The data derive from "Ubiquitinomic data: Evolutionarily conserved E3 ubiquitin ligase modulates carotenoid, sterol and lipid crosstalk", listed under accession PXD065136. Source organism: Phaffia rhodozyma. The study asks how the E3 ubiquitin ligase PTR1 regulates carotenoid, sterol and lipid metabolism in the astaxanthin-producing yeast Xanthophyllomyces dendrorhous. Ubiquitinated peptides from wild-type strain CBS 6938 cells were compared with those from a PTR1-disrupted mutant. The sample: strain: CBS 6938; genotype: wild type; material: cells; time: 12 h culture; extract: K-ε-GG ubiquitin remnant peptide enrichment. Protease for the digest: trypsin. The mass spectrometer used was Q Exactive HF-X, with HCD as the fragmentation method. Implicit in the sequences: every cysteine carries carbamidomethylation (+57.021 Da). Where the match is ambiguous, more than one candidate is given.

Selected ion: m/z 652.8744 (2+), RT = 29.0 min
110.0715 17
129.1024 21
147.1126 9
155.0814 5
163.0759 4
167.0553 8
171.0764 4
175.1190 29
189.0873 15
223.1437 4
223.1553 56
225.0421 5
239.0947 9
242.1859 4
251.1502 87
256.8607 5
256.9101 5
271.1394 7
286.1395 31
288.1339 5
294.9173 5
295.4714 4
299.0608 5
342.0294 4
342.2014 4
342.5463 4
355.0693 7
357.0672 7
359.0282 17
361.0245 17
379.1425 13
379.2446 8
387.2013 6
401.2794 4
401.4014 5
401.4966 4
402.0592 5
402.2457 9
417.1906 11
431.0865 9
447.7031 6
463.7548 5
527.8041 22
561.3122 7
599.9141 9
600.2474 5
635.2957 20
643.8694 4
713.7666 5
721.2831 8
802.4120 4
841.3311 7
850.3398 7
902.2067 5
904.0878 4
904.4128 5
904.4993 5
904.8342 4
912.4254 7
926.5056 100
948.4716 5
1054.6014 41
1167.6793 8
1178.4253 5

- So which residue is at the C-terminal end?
  Residue: arginine (R).

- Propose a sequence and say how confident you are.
  HLKPAIQDINR
Match probability: 0.95

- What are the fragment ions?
  110.07 is immonium H, 175.12 is y1, 223.16 is a2, 242.19 is int(LK), 251.15 is b2, 379.24 is b3, 402.25 is y3, 463.75 is y8^2, 527.80 is y9^2, 643.87 is prec-H2O^2, 926.51 is y8, 1054.60 is y9, 1167.68 is y10

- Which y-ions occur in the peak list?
  y1, y3, y8, y9 and y10.

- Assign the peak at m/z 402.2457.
  m/z: 402.2457 | Ion: y3 | Description: the last 3 residues (INR), charge 1+